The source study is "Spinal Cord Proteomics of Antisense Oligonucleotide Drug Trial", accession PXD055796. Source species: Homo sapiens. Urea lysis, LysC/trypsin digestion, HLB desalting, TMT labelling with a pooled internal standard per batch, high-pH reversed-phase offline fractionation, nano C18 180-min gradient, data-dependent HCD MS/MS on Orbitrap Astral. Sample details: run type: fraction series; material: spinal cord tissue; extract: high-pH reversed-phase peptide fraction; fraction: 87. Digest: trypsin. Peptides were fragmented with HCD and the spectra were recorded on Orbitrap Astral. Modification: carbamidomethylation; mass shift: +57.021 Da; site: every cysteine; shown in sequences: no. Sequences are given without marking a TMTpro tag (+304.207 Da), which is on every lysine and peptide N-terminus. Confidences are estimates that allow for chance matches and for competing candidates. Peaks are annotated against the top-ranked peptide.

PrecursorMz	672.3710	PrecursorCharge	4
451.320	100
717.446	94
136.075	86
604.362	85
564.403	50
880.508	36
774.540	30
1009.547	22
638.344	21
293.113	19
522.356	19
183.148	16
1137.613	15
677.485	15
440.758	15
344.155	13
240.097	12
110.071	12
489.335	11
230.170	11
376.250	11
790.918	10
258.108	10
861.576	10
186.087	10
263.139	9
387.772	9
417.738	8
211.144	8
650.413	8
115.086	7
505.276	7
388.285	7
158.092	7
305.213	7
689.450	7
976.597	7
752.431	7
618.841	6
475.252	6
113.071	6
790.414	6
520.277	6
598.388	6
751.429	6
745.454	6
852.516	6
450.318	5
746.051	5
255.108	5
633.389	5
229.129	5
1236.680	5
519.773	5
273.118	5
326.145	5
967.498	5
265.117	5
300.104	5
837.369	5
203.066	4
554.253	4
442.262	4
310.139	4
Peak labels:
451.320 y1
564.403 y2
677.485 y3
774.540 y4
387.772 y4²⁺
861.576 y5
976.597 y6
376.250 b1
489.335 b2
604.362 b3
717.446 b4
880.508 b5
1009.547 b6
1137.613 b7
1236.680 b8
638.344 y9-NH3²⁺
689.450 a4
852.516 a5
158.092 internal NA-CO
183.148 internal PL-CO
186.087 internal NA
203.066 internal DS
211.144 internal PL
240.097 internal EQ-H2O
255.108 internal GTN-H2O
258.108 internal EQ
265.117 internal YE-CO
273.118 internal GTN
293.113 internal YE
344.155 internal GTNA
136.075 imm(Y)
305.213 tag ion
Best hit: AIDIYEQVGTNAMDSPLLK - 99%
Modifications: only the fixed ones
Precursor error: +0.2 ppm
Bond coverage: 14 of 18
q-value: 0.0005
Organism: Homo sapiens
Measured neutral mass: 2685.455 Da
Residues whose order the peaks leave open: G9-M13